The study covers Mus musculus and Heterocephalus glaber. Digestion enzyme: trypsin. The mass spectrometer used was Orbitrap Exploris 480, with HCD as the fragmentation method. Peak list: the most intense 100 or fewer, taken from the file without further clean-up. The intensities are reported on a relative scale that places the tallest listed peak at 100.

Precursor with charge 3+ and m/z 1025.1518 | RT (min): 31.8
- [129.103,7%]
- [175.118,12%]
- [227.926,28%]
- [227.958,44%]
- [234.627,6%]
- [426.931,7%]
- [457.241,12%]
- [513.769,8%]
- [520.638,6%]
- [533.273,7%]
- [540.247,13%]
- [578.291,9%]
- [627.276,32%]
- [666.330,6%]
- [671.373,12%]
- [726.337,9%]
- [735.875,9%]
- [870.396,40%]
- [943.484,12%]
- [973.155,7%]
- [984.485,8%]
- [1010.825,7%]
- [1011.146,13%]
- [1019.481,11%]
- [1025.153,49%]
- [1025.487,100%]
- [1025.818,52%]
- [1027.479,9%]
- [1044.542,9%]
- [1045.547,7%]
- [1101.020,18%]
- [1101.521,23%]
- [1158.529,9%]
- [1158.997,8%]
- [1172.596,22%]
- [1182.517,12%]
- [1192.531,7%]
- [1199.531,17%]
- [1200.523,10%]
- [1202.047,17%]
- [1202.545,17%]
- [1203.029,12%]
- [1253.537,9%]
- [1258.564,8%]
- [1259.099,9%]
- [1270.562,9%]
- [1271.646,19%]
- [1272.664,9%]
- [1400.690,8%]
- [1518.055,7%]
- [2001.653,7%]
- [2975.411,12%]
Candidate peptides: {"KAEGATLSNATGAVESTSQAGDR(cit)GSVSSYDR": 0.90}
PTMs: citrullination on R23
Elemental formula: C123H201N39O53
Monoisotopic mass: 3072.4232 Da
Intensity explained: 67%
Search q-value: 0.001
Protein: Protein kinase C and casein kinase substrate in neurons protein 1 (Pacsin1, Q61644)
Position in protein: 319-349
Species: Mus musculus
Stretches of unproven order: K1-A5, N9-A10, G12-A13, S16-Q19, G21-D22, G24-S25, S28-D30
Ion assignments: 175.118: y1 | 457.241: b5 | 513.769: b11-H2O++ | 540.247: y4 | 578.291: b13-NH3++ | 627.276: y5 | 671.373: b7 | 726.337: y6 | 870.396: y8 | 943.484: b10 | 1019.481: precursor-NH3+++ | 1025.153: precursor+++ | 1025.487: precursor+++ M+1 | 1025.818: precursor+++ M+2 | 1027.479: y9 | 1044.542: b11 | 1045.547: b11 M+1 | 1158.529: y23++ | 1172.596: b13 | 1182.517: y11-NH3 | 1199.531: y11 | 1202.047: y24++ | 1202.545: y24++ M+1 | 1253.537: y12-NH3 | 1258.564: y25++ | 1259.099: b27-NH3++ | 1270.562: y12 | 1271.646: b14 | 1400.690: b15